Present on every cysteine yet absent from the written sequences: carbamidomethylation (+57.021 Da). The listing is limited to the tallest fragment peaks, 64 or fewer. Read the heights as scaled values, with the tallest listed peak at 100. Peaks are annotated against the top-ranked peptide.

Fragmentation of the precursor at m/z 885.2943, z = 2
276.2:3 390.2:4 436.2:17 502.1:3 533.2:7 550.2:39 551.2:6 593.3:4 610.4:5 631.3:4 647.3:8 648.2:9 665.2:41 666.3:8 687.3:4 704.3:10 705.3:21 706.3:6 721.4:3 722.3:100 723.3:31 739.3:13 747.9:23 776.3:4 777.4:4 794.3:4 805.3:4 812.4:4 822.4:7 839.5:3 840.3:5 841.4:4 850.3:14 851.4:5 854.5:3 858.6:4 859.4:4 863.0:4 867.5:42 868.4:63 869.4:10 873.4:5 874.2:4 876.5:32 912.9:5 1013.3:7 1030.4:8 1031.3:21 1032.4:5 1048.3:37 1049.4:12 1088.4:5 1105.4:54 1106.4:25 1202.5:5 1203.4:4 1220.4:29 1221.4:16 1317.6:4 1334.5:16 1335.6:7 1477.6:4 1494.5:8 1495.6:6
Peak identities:
- y2, 276.2
- y6, 722.3
- y9, 1105.4
- y11, 1334.5
- y12^2, 747.9
- y13^2, 805.3
- y7-17, 868.4
- b8-17, 1031.3
- b3 or y3, 436.2
- b4 or y4, 550.2
- b5-17 or y5-17, 648.2
- b5 or y5, 665.2
- y6-18 or b6-18, 704.3
- b6-17 or y6-17, 705.3
- y12-18^2 or y12-17^2, 739.3
- y8-18 or b8-18, 1030.4
- b8 or y8, 1048.3
- b10 or y10, 1220.4
- precursor-18^2, 876.5
- y6 isotope, 723.3
- y7-17 isotope, 869.4
- b8-17 isotope, 1032.4
- y9 isotope, 1106.4
- y11 isotope, 1335.6
Possible identities:
1) CDCNDGYYGDNCEK | 0.99
Elemental formula: C68H96N20O30S3
Mass error: -1.3 ppm
Matched intensity: 71%
Bonds covered: 6 of 13
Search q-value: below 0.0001
Observed mass: 1768.574 Da
Stretches of unproven order: N4-D5, G6-Y8, G9-C12, E13-K14

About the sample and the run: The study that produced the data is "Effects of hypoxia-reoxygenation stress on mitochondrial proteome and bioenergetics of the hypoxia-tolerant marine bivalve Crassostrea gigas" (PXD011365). The sample was prepared from Magallana gigas. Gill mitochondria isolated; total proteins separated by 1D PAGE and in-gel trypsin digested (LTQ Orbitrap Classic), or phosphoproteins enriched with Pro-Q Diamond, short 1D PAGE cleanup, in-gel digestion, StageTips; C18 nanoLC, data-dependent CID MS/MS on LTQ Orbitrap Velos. Recorded for this sample: material: gill mitochondria; extract: phosphoprotein-enriched mitochondrial proteins. Proteins were subjected to digestion with trypsin. The fragment scans are low resolution (about ±0.5 m/z).